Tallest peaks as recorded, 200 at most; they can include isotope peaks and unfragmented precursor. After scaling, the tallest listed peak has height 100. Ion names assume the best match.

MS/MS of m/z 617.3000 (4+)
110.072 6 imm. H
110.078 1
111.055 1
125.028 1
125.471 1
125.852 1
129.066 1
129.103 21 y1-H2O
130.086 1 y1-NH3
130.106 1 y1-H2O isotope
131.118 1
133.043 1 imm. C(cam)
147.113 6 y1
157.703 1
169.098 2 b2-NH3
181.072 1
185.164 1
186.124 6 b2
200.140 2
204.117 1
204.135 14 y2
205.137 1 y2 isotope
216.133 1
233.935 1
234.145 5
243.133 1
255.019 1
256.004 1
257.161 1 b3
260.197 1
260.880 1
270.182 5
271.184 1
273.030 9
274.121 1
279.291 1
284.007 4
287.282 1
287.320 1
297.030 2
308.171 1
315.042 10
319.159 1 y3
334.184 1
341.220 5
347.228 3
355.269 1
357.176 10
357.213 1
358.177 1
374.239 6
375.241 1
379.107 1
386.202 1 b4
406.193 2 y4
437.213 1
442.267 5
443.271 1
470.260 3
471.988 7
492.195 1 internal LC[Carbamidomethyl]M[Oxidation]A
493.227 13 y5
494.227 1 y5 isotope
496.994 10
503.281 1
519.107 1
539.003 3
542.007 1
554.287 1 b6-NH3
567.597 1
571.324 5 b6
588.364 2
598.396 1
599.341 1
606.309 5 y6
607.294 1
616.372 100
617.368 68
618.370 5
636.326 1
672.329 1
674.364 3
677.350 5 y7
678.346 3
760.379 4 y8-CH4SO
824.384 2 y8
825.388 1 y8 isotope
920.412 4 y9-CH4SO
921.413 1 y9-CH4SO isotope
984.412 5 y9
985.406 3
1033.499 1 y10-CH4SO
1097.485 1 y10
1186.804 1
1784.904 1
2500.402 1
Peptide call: KGAEGKPPGHSSHVLC[Carbamidomethyl]M[Oxidation]AISSDGK (prob. 90%)
Modified residues: carbamidomethylation on C16 and oxidation on M17
Molecular formula: C102H168N32O35S2
Calculated mass: 2465.1791 Da
Bond coverage: 14 of 23
Protein: U3 small nucleolar RNA-interacting protein 2 (RRP9, O43818)
Neutral mass: 2465.171 Da
Residues whose order the peaks leave open: K1-G2, G5-K6, P7-V14

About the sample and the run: The biological material was derived from Homo sapiens. Experimental condition: strain: HEK293T; material: cells; method: Q Exactive, data-dependent MS/MS. The digestion used trypsin. The fragmentation method was HCD.